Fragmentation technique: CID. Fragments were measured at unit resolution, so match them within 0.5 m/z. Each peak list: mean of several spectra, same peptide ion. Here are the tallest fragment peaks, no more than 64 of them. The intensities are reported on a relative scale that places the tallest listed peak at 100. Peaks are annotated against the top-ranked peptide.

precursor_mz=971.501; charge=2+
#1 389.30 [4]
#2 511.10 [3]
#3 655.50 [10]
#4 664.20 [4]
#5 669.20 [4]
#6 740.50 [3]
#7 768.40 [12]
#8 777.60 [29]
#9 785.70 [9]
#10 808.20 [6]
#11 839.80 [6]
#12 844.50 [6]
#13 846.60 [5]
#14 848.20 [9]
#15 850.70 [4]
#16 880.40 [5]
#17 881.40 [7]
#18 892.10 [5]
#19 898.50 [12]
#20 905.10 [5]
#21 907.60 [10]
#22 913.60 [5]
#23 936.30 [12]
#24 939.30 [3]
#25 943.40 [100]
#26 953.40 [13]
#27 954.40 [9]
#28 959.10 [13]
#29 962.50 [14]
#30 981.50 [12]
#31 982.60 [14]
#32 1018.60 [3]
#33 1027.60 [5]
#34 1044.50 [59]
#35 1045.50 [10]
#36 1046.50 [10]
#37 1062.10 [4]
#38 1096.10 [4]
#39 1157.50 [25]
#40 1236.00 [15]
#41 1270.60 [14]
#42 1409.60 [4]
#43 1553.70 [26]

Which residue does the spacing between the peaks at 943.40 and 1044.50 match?
The gap amounts to 101.10; the matching residue is threonine (T) at residue mass 101.05.

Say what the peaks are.
389.30 b(3); 768.40 b(6)-NH3; 777.60 y(13) 2+; 880.40 b(7)-H2O; 881.40 b(7)-NH3; 898.50 b(7); 907.60 y(15) 2+; 943.40 y(8); 962.50 p-H2O 2+; 981.50 b(8)-H2O; 982.60 b(8)-NH3; 1044.50 y(9); 1045.50 y(9) isotope; 1157.50 y(10); 1270.60 y(11); 1409.60 b(12); 1553.70 y(13)

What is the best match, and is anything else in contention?
QFLPWLITPPSEEEQK (firm, 99%)

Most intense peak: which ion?
Assignment for m/z 943.40: y(8), i.e. the last 8 residues (PPSEEEQK), charge 1+.

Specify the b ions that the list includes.
b3, b7 and b12.

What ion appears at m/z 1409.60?
The identity of the m/z 1409.60 peak is b(12): the first 12 residues (QFLPWLITPPSE), charge 1+.